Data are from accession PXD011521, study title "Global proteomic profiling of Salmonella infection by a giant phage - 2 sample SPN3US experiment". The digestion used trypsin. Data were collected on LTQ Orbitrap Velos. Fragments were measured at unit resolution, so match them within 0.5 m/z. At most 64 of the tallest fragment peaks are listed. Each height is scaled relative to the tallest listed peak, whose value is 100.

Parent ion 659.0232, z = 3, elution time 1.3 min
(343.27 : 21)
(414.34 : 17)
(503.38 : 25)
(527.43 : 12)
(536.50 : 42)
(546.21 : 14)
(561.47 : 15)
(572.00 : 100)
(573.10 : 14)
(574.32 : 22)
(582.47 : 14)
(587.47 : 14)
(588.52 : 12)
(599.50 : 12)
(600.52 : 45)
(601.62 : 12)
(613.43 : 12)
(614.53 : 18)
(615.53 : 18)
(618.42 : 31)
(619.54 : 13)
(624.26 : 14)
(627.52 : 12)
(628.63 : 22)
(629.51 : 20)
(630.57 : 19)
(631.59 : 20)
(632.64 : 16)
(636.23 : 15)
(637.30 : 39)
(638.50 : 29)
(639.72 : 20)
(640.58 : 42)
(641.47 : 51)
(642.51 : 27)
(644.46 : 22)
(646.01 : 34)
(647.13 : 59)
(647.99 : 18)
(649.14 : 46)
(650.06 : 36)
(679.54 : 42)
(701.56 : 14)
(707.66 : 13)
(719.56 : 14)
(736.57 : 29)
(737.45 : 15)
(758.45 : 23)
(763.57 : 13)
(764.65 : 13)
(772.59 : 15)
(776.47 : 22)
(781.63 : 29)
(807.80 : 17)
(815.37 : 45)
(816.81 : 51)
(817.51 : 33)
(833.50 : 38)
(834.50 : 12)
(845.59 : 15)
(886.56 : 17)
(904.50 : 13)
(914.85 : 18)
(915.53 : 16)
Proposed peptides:
#1 ESDRPIIFLAGGTGFAPVK 99%
Mods: none
Chemical formula: C91H143N23O26
Calculated monoisotopic mass: 1974.0575 Da
Intensity explained: 34%
Bonds covered: 8 of 18
Observed mass: 1974.048 Da
Assigned peaks:
343.27,y3
414.34,y4
561.47,y5
618.42,y6
719.56,y7
776.47,y8
833.50,y9
904.50,y10
536.50,b9++
572.00,b10++
600.52,b11++
679.54,b13++
781.63,b15++
816.81,b16++
758.45,y8-H2O
619.54,y6 13C
834.50,y9 13C